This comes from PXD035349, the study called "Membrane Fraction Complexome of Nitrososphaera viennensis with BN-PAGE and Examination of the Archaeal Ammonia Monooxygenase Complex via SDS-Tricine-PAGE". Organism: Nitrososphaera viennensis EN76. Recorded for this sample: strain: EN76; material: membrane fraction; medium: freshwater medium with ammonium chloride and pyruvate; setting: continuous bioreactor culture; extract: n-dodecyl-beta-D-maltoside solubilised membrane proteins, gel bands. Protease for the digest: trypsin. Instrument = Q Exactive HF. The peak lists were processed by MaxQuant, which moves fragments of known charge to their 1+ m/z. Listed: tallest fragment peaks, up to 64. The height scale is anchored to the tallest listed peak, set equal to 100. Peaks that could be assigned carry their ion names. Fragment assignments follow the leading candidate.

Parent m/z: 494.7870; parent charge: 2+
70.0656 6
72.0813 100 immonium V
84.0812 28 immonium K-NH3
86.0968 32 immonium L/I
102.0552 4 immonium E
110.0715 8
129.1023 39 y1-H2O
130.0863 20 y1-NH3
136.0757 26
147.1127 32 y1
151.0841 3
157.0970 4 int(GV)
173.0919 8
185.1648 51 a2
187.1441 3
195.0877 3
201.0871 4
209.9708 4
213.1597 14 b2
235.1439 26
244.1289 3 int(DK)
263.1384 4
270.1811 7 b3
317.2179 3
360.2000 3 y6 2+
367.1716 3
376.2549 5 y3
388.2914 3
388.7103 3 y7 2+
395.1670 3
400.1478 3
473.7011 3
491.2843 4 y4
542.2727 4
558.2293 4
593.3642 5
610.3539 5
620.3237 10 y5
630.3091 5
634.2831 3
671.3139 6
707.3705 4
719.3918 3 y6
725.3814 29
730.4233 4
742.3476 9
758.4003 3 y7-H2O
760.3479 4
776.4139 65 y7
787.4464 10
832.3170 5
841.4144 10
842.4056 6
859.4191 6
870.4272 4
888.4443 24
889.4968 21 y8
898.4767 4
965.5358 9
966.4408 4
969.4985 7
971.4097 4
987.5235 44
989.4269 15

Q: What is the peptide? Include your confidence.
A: {"VLGVEDKTK": "firm"}

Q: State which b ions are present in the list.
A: b2 and b3.